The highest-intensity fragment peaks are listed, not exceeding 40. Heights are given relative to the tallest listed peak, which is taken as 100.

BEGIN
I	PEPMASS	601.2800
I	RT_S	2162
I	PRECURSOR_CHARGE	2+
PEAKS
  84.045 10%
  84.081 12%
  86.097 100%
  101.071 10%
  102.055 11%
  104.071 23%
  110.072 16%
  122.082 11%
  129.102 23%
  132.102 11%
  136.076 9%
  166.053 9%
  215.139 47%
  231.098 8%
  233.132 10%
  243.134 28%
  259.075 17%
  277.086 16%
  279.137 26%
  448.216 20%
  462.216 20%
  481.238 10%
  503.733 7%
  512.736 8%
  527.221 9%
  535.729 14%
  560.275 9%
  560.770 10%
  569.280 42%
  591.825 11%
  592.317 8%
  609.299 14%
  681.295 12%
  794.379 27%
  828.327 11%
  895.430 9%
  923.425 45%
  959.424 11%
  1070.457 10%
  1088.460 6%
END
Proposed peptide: IETHQGQEM[+15.9949]L
Conf.: secure
Formula: C49H80N14O19S
Calculated monoisotopic mass: 1200.5445 Da
Precursor error: +0.8 ppm
Bonds covered: 7 of 9
Protein: Serine protease FAM111A (FAM111A, Q96PZ2)
Species: Homo sapiens
Observed mass: 1200.545 Da
Peak labels:
84.045,E-H2O immonium
86.097,L/I immonium
101.071,Q immonium
102.055,E immonium
110.072,H immonium
132.102,y1
215.139,a2
231.098,internal ET
243.134,b2
259.075,internal EM[+15.9949]-H2O
277.086,internal EM[+15.9949]
279.137,y2
462.216,b8++
481.238,b4
527.221,b9-NH3++
535.729,b9++
569.280,precursor-CH4SO++
609.299,b5
794.379,b7
895.430,a8
923.425,b8
959.424,y8
1070.457,b9
1088.460,y9

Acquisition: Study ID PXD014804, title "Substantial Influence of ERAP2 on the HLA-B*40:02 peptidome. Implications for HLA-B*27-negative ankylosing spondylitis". Material from Homo sapiens was analysed. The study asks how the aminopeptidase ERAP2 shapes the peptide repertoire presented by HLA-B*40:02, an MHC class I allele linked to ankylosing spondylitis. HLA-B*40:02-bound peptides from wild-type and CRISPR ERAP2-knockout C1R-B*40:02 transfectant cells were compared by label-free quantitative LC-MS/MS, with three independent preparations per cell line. The sample: strain: HMy2.C1R transfected with HLA-B*40:02; material: B lymphoblastoid cells; extract: HLA class I-bound peptides (W6/32 immunoaffinity, acid elution). The peptides were measured without protease digestion. Instrument used: Q Exactive. Fragmentation used: HCD.